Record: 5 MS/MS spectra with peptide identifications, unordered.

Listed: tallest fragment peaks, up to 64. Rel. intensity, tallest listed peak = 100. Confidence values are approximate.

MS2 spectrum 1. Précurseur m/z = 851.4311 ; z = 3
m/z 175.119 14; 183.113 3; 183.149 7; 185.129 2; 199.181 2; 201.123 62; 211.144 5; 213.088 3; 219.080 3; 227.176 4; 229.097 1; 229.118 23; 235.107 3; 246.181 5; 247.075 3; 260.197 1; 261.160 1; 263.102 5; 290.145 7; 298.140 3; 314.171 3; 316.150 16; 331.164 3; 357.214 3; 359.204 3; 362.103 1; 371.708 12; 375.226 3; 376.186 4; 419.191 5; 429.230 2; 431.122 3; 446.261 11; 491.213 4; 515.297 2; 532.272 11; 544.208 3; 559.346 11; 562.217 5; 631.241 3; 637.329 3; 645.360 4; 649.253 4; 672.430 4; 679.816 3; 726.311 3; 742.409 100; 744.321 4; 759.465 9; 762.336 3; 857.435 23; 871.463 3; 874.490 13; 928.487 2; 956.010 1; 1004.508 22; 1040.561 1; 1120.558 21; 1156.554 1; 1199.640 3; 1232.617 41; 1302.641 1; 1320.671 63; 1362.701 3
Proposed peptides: {"(ac)-TSVVLSMDNSRSLDMDSIIAEVK": "90%"}
Residues whose order the peaks leave open: T1-V4, L5-R11, S12-L13, D14-M15, V22-K23
Marked peaks: b2-H2O (213.088), y2 (246.181), internal SLD-H2O (298.140), internal IAE (314.171), internal SLD (316.150), y3-H2O (357.214), internal DMD (362.103), y3 (375.226), b4 (429.230), y4 (446.261), y5 (559.346), y6 (672.430), y7 (759.465), y8 (874.490), y10 (1120.558), y12 (1320.671)

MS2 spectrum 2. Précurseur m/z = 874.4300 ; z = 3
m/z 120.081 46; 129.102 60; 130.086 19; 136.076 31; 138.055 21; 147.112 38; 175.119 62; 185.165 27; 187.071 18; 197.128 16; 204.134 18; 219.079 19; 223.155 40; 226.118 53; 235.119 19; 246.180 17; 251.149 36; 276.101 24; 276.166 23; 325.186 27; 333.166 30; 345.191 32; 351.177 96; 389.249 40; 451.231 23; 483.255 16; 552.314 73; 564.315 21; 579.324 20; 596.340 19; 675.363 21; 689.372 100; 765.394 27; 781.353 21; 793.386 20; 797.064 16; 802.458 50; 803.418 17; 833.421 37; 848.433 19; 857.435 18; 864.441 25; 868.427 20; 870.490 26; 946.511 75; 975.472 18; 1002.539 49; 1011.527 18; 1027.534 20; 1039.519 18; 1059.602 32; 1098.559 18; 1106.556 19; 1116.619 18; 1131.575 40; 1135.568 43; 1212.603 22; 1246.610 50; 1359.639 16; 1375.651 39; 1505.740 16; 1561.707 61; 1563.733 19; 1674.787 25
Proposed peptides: {"VNHPQVSALLGEEDEEALHYLTR via the M+1 peak": "90%"}
Residues whose order the peaks leave open: V1-H3, P4-V6, S7-A8, E16-A17
Marked peaks: immonium Y (136.076), y1 (175.119), internal GE (187.071), internal LH-CO (223.155), internal PQ (226.118), internal HP (235.119), internal LH (251.149), y2 (276.166), internal PQV (325.186), b3-H2O (333.166), y5++ (345.191), b3 (351.177), y3 (389.249), internal EALH (451.231), internal PQVSA (483.255), y4 (552.314), internal PQVSAL (596.340), b6 (675.363), y5 (689.372), y13++ (781.353), y6 (802.458), b8 (833.421), parent-NH3+++ (868.427), b9 (946.511), y8 (1002.539), b10 (1059.602), b11 (1116.619), y9 (1131.575), y20++ (1135.568), y10 (1246.610), y11 (1375.651), y13 (1561.707), y14 (1674.787)

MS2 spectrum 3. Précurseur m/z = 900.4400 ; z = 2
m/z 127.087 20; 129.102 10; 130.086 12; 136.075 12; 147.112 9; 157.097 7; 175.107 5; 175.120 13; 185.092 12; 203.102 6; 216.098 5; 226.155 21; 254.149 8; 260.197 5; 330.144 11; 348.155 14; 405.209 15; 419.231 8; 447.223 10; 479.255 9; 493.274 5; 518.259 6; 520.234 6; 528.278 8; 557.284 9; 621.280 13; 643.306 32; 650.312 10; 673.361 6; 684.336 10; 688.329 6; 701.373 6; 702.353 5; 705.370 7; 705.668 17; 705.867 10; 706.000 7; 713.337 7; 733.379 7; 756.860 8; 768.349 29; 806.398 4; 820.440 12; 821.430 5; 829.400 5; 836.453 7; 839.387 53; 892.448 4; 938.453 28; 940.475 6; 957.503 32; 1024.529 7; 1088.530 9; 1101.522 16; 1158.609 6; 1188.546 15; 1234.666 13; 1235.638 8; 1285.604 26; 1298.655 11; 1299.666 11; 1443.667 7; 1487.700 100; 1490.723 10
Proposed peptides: {"(ac)-NRTTPSYVAFTDTER": "90%"}
Residues whose order the peaks leave open: N1-R2, T13-E14
Marked peaks: immonium Y (136.075), internal PS-CO (157.097), internal TT-CO (175.107), y1 (175.120), internal PS (185.092), internal TT (203.102), internal PSY-H2O (330.144), internal PSY (348.155), y3 (405.209), internal VAFT (419.231), internal PSYV (447.223), internal PSYVA (518.259), y4 (520.234), y5 (621.280), y11++ (643.306), y6 (768.349), y7 (839.387), y8 (938.453), y9 (1101.522), y10 (1188.546), y11 (1285.604), y13 (1487.700)

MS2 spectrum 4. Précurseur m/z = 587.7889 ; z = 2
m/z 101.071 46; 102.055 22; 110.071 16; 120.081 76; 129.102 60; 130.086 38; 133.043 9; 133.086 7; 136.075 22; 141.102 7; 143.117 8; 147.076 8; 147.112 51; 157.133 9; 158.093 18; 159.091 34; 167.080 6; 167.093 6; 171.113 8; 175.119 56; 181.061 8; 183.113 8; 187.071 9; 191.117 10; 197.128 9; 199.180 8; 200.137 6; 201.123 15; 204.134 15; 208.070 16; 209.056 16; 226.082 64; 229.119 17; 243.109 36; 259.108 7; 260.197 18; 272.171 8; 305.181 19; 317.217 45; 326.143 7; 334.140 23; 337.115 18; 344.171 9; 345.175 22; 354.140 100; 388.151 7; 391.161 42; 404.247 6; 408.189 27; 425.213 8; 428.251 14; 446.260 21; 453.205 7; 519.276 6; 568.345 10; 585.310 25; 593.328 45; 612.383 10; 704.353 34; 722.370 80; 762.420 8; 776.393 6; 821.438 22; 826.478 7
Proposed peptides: {"(pyro)-QNQVEFEGLK": "99%"}
Residues whose order the peaks leave open: Q1-N2
Marked peaks: immonium Q (101.071), immonium E (102.055), immonium F (120.081), y1-H2O (129.102), y1-NH3 (130.086), internal GL-CO (143.117), y1 (147.112), internal GL (171.113), internal EG (187.071), internal VE-CO (201.123), b2-H2O (208.070), b2-NH3 (209.056), b2 (226.082), internal VE (229.119), internal NQ (243.109), y2 (260.197), y3 (317.217), a3 (326.143), internal FEG (334.140), b3-NH3 (337.115), b3 (354.140), a4 (425.213), y4-H2O (428.251), y4 (446.260), b4 (453.205), y5 (593.328), y6-H2O (704.353), y6 (722.370), y7 (821.438)

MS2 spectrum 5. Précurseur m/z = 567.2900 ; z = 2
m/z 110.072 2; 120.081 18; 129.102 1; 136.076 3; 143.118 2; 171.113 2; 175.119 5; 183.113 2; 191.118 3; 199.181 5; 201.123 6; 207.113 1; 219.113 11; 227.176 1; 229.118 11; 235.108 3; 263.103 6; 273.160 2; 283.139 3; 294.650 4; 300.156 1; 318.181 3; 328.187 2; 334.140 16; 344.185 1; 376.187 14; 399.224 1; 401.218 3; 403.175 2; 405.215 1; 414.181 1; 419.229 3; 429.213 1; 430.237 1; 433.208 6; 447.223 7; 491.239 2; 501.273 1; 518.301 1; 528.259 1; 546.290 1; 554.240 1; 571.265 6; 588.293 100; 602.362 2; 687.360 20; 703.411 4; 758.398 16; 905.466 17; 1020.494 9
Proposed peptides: {"IDFAVPANMR": "99%"}
Residues whose order the peaks leave open: A7-M9
Marked peaks: immonium F (120.081), internal AV-CO (143.118), internal AV (171.113), y1 (175.119), internal FA-CO (191.118), a2 (201.123), internal FA (219.113), b2 (229.118), internal DF-CO (235.108), internal DF (263.103), internal PAN (283.139), y5++ (294.650), internal FAV (318.181), internal DFA (334.140), y6++ (344.185), b3 (376.187), y3-NH3 (403.175), internal PANM (414.181), a4 (419.229), b4-H2O (429.213), internal DFAV (433.208), b4 (447.223), y4 (491.239), a5 (518.301), b5 (546.290), y5-NH3 (571.265), y5 (588.293), y6 (687.360), y7 (758.398), y8 (905.466), y9 (1020.494)

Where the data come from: The biological material was derived from Homo sapiens. The spectra were recorded with HCD fragmentation.